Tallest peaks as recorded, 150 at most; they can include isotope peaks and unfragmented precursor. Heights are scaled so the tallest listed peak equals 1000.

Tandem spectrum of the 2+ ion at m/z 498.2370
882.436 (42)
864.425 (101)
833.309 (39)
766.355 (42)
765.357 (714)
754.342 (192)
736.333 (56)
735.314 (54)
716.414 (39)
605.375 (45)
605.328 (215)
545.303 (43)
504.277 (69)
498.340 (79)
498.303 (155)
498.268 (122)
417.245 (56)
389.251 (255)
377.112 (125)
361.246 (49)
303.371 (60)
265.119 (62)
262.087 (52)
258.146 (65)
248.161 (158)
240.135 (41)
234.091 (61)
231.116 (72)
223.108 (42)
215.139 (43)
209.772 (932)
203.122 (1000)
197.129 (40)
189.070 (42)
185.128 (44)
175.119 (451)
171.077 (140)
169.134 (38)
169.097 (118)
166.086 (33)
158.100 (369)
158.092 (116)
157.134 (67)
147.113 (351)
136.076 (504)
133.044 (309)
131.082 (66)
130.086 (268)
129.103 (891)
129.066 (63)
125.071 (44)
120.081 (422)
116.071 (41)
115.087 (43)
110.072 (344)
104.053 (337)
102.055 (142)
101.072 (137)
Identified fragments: 104.053 [M immonium], 133.044 [C(cam) immonium], 158.092 [y1-17], 175.119 [y1], 203.122 [a2], 231.116 [b2], 377.112 [internal-C(+57.02)TD], 389.251 [y3], 504.277 [y4], 605.328 [y5], 765.357 [y6], 766.355 [y6 isotope], 864.425 [y7]
Peptide matches:
#1 MVC(+57.02)TDLTR (confidence 0.99)
Mods: carbamidomethylation on C3 | Chemical formula: C39H70N12O14S2 | Error: +1.9 ppm | Precursor neutral mass: 994.459 Da

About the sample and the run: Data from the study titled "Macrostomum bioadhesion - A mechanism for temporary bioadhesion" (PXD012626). In terms of species, the sample is from Macrostomum lignano. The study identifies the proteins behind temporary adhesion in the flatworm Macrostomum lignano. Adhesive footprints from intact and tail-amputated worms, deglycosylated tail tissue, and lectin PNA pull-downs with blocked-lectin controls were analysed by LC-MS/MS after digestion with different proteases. Conditions of this sample: strain: DV1; material: tail tissue; extract: deglycosylated. Protein digestion was performed with trypsin. Instrument used: Q Exactive. Fragmentation used: HCD.